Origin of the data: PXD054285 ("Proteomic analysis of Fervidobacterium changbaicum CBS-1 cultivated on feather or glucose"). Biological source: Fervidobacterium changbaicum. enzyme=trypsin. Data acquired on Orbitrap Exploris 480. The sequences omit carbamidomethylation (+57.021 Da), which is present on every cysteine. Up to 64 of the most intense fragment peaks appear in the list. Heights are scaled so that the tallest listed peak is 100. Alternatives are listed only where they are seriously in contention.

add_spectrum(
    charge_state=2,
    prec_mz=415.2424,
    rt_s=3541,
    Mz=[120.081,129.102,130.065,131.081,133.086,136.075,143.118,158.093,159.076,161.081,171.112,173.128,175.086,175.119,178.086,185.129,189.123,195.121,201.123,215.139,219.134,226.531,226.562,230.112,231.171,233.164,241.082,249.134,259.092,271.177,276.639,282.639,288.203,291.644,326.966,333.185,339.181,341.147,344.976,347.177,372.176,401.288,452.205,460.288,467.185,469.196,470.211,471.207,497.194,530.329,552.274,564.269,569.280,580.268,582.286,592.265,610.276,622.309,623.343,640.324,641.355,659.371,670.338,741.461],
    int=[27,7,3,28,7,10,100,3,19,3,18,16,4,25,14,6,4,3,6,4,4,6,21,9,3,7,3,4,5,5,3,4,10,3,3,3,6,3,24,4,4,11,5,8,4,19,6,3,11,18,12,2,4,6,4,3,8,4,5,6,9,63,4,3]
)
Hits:
1) GIEELLR | favoured
2) GIEELIR | outside chance
Precursor neutral mass: 828.470 Da
Peak assignments, assuming the first: 143.118 is a2+, 158.093 is y1-NH3+, 171.112 is b2+, 175.119 is y1+, 271.177 is y2-NH3+, 288.203 is y2+, 372.176 is IEE internal, 401.288 is y3+, 530.329 is y4+, 641.355 is y5-H2O+, 659.371 is y5+